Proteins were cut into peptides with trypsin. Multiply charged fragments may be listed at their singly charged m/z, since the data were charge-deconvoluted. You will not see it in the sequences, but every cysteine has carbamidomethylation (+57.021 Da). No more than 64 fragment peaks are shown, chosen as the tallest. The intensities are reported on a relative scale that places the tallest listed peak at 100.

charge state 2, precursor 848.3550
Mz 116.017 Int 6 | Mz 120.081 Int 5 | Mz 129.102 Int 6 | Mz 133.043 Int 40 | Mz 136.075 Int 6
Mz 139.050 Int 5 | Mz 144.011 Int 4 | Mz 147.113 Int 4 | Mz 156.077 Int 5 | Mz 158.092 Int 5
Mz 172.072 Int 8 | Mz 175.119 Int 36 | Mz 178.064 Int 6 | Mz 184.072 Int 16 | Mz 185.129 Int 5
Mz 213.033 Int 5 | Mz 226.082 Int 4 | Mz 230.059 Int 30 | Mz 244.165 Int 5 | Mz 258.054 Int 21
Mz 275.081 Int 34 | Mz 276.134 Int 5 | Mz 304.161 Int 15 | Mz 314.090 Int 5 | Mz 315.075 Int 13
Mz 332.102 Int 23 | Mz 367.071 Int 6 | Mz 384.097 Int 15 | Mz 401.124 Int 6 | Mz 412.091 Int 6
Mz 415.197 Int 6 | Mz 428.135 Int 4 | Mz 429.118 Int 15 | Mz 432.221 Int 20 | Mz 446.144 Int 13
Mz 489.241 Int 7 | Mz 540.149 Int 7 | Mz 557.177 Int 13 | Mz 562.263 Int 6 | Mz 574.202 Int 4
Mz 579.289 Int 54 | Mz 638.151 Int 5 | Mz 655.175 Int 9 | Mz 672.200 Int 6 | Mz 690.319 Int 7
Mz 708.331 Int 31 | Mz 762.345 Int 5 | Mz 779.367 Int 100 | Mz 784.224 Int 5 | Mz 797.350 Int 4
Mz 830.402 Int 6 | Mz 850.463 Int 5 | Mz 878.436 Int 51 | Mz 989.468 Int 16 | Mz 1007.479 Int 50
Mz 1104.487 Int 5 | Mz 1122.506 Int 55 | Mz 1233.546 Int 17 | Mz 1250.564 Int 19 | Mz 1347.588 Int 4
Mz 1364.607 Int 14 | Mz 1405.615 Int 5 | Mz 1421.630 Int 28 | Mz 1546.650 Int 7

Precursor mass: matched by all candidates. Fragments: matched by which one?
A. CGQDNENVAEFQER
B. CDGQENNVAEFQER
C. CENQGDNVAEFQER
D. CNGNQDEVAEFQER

Candidate D: CNGNQDEVAEFQER.

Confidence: 0.99
Explained peaks: 120.081 = Imm-F; 133.043 = a1; 158.092 = y1-17; 172.072 = internal NG; 175.119 = y1; 258.054 = b2-17; 275.081 = b2; 276.134 = internal FQ; 304.161 = y2; 314.090 = b3-18; 315.075 = b3-17; 332.102 = b3; 415.197 = y3-17; 428.135 = b4-18; 429.118 = b4-17; 432.221 = y3; 446.144 = b4; 557.177 = b5-17; 562.263 = y4-17; 574.202 = b5; 579.289 = y4; 672.200 = b6-17; 690.319 = y5-18; 708.331 = y5; 762.345 = y6-17; 779.367 = y6; 878.436 = y7; 989.468 = y8-18; 1007.479 = y8; 1104.487 = y9-18; 1122.506 = y9; 1233.546 = y10-17; 1250.564 = y10; 1347.588 = y11-17; 1364.607 = y11; 1421.630 = y12